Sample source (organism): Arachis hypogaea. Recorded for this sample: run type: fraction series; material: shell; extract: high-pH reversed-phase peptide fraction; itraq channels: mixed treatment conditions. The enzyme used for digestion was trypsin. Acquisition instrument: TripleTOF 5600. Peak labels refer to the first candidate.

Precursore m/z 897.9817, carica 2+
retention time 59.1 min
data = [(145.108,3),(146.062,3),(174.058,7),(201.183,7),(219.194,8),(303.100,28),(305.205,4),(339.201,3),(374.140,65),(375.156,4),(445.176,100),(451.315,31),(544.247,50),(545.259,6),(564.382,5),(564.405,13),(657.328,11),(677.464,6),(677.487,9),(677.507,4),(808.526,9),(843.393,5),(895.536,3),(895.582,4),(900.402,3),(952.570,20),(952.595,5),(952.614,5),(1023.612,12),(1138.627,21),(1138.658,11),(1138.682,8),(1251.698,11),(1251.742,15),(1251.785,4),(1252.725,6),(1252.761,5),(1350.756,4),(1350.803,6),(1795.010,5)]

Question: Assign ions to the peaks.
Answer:
b4	445.176
b3	374.140
b5	544.247
y1	451.315
b2	303.100
y6	952.570
y9	1251.742
y2	564.405
y7	1023.612
b6	657.328
y8	1138.658
y3	677.487
y4	808.526
b1	174.058
y10	1350.803
b8	843.393
b9	900.402
a1	146.062

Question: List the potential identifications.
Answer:
  [Acetyl]-MEAAVIDAGSMLLK[iTRAQ8plex] (99%)

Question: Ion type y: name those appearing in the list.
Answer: y1, y2, y3, y4, y6, y7, y8, y9 and y10.